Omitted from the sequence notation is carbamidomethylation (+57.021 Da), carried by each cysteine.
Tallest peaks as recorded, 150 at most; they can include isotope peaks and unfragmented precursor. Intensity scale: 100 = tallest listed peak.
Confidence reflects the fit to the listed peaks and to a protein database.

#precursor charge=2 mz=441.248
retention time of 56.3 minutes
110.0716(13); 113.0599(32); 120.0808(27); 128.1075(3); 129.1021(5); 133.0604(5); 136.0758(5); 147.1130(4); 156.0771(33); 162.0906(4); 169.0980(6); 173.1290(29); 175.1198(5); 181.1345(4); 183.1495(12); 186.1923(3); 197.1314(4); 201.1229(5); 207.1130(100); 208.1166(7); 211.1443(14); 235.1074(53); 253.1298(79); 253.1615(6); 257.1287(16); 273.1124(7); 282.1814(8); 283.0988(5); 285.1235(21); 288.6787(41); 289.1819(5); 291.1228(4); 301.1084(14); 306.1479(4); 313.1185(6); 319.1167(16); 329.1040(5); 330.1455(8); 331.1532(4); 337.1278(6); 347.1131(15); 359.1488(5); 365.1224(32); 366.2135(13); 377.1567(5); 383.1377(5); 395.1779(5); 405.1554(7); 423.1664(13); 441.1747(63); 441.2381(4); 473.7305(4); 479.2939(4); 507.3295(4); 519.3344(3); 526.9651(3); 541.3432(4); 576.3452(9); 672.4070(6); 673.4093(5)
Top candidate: SFAPILPH
Est. probability: 99%
PTMs: none | Chemical formula: C43H64N10O10 | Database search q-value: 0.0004 | Species: Homo sapiens
Identified fragments:
  110.0716 immonium H
  120.0808 immonium F
  156.0771 y1
  169.0980 internal-AP
  183.1495 internal-PI-CO
  207.1130 a2
  208.1166 a2 13C
  211.1443 internal-PI
  235.1074 b2
  253.1298 y2
  282.1814 internal-API
  288.6787 y5++
  289.1819 y5++ 13C
  306.1479 b3
  366.2135 y3
  479.2939 y4
  576.3452 y5

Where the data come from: This one is from Homo sapiens. Sample details: material: laser-microdissected kidney biopsy tissue (FFPE); clinical group: idiopathic nephrotic syndrome. Proteins were cut into peptides with trypsin. Tandem mass spectra were obtained on Orbitrap Exploris 480 by means of HCD fragmentation.